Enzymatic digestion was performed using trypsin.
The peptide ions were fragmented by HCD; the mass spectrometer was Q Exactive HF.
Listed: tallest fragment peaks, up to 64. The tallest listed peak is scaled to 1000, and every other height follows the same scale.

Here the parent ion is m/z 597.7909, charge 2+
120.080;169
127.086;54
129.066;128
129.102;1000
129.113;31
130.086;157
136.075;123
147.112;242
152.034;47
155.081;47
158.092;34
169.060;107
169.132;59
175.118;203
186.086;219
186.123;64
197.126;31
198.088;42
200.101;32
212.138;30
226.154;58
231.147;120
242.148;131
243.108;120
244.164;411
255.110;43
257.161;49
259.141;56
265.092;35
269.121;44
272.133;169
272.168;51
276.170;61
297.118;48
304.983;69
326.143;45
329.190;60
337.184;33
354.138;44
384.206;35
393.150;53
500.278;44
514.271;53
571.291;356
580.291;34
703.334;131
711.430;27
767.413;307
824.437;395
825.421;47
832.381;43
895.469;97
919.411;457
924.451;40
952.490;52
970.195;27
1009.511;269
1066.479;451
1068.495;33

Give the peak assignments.
imm F at 120.080, imm R at 129.113, imm Y at 136.075, y1-NH3 at 158.092, y1 at 175.118, b2-NH3 at 259.141, b2 at 276.170, y5 at 703.334, y6 at 832.381, b7 at 919.411, y8 at 1066.479

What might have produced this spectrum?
{"KFSETYYTR": 0.99}

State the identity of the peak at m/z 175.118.
mz=175.118; ion=y1; description=the last residue (R), charge 1+

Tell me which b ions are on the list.
b2 and b7.